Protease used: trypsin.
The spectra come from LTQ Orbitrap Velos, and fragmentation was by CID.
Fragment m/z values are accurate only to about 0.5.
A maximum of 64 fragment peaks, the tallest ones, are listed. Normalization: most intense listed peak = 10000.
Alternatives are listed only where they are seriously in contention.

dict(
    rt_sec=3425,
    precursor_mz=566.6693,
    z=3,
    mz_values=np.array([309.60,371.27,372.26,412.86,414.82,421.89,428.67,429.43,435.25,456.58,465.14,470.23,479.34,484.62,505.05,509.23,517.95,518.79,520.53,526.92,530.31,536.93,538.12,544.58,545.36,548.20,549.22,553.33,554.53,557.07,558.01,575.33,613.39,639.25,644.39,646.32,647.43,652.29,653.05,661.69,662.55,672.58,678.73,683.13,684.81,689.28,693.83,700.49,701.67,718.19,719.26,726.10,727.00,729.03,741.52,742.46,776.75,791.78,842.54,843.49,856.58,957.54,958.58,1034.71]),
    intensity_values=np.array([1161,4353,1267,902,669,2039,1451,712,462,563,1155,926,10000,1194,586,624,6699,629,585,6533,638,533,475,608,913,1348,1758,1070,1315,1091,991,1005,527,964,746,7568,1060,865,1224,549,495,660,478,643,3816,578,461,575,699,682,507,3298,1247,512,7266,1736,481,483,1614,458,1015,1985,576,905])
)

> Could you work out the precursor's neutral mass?
Taking the proton mass 1.00728 off the m/z and then multiplying by 3 gives 1696.986 Da.

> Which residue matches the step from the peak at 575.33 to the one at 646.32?
Delta = 70.99; match: alanine (A) (residue mass 71.04).

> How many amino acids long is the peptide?
The peptide has 16 residues.

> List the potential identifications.
GRDFVAPLTPVVSVIK, very strong

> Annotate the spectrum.
mz,ion
479.34,b9++
646.32,b6
741.52,y7
526.92,y10++
371.27,y7++
421.89,y8++
957.54,b9
742.46,y7 isotope
842.54,y8
428.67,b8++
647.43,b6 isotope
856.58,b8
575.33,b5
545.36,y5
412.86,y8-H2O++
644.39,y6
958.58,b9 isotope
776.75,b15++
843.49,y8 isotope

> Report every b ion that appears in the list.
b5, b6, b8, b9 and b15.

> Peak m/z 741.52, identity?
Identity of m/z 741.52: y7 - the last 7 residues (PVVSVIK), charge 1+.

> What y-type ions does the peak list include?
y5, y6, y7, y8 and y10.